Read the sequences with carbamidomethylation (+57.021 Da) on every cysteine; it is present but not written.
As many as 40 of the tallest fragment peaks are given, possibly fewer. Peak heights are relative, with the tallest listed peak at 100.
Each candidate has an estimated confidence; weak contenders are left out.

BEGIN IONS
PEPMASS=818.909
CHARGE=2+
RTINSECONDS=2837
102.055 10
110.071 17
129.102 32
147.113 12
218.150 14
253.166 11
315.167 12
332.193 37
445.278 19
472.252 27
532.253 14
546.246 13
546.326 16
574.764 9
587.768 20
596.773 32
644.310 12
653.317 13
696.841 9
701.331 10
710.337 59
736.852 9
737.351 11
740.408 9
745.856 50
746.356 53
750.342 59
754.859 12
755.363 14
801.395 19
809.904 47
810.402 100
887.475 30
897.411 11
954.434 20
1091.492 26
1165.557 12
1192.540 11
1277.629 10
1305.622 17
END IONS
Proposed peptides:
1) LRSDYDFGHTLNAK 99%
Modifications: none
Elemental formula: C72H109N21O23
Calculated monoisotopic mass: 1635.8005 Da
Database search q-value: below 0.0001
Observed mass: 1635.803 Da
Residues the ladder does not order: L1-D4, Y5-D6
Peak assignments:
110.071: immonium H
129.102: y1-H2O
147.113: y1
218.150: y2
253.166: b2-NH3
315.167: y3-NH3
332.193: y3
445.278: y4
472.252: b4
546.246: b9²⁺
546.326: y5
587.768: b10-H2O²⁺
596.773: b10²⁺
644.310: b11-H2O²⁺
653.317: b11²⁺
701.331: b12-H2O²⁺
710.337: b12²⁺
736.852: b13-H2O²⁺
737.351: b13-H2O²⁺ 13C
740.408: y7
745.856: b13²⁺
746.356: b13²⁺ 13C
750.342: b6
809.904: precursor-H2O²⁺
810.402: precursor-NH3²⁺
887.475: y8
897.411: b7
954.434: b8
1091.492: b9
1165.557: y10
1192.540: b10
1277.629: a11
1305.622: b11

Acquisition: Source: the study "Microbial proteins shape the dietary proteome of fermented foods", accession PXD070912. Conditions of this sample: material: tempeh; extract: SDS lysate, S-Trap tryptic peptides. The proteins underwent trypsin digestion. Mass spectrometer: Orbitrap Exploris 480. Fragmentation method: HCD.